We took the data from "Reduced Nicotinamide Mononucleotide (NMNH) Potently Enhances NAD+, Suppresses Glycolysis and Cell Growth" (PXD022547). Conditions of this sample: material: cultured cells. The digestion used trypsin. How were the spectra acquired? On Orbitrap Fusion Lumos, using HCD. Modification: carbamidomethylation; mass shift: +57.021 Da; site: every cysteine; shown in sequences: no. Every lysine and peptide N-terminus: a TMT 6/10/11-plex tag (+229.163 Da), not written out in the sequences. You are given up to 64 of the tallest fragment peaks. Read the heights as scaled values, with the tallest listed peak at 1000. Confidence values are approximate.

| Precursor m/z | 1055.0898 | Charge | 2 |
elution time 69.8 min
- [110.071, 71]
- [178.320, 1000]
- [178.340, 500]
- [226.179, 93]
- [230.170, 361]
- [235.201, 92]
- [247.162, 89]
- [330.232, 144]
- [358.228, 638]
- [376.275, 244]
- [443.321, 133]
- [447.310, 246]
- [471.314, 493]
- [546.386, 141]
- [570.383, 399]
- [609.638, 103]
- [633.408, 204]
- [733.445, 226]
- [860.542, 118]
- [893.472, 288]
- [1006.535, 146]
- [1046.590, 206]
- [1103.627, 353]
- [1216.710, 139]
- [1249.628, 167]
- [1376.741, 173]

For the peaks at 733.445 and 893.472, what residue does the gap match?
The gap equals 160.027 and corresponds to cysteine (C) with carbamidomethylation, which has a residue mass of 160.031.

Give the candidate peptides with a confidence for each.
  QIVYCIGGENLSVAK: confident

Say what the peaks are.
230.170: intact tag
330.232: a(1)
358.228: b(1)
376.275: y(1)
443.321: a(2)
447.310: y(2)
471.314: b(2)
546.386: y(3)
570.383: b(3)
633.408: y(4)
733.445: b(4)
860.542: y(6)
893.472: b(5)
1046.590: y(8)
1103.627: y(9)
1216.710: y(10)
1249.628: b(9)
1376.741: y(11)

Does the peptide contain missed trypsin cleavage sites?
None.

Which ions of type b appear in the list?
b1, b2, b3, b4, b5 and b9.

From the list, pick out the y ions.
y1, y2, y3, y4, y6, y8, y9, y10 and y11.